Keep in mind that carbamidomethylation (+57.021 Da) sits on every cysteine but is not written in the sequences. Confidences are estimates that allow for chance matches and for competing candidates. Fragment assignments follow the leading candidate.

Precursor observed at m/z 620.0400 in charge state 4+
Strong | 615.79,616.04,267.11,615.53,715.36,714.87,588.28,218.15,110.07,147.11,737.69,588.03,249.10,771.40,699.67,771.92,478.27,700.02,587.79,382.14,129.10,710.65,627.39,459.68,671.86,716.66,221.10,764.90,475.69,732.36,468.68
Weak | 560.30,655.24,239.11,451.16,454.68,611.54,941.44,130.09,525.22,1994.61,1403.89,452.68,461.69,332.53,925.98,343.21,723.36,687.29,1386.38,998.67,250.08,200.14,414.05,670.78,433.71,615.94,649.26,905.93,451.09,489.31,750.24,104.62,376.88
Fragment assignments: 147.11: y(1) +K | 218.15: y(2) +A | 627.39: y(6) | 478.27: y(9)^2 +GRD | 714.87: y(14)^2 | 771.40: y(15)^2 +I | 560.30: y(16)^3 +H | 737.69: y(22)^3 | 267.11: b(2) +EH | 382.14: b(3) +D | 655.24: b(6) +SGE | 468.68: b(9)^2 +GSH | 525.22: b(10)^2 +I | 129.10: y(1)-18 | 130.09: y(1)-17 | 200.14: y(2)-18 | 249.10: b(2)-18 | 451.16: b(4)-18 | 459.68: b(9)-18^2 | 239.11: a(2) | 615.53: p-18^4 | 615.79: p-17^4 | 110.07: immonium H | 616.04: p-17^4 M+1
Rank 1: EHDSGEGSHISGQSNGRDPQALAK
Conf.: 90%
Mass error: -0.7 ppm
Explained intensity: 58%
From protein: Protein argonaute-1 (AGO1, Q9UL18)
Location: 819-842
Protein's organism: Homo sapiens

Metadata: Taxonomy: Homo sapiens. Proteins were subjected to digestion with trypsin. These are HCD spectra.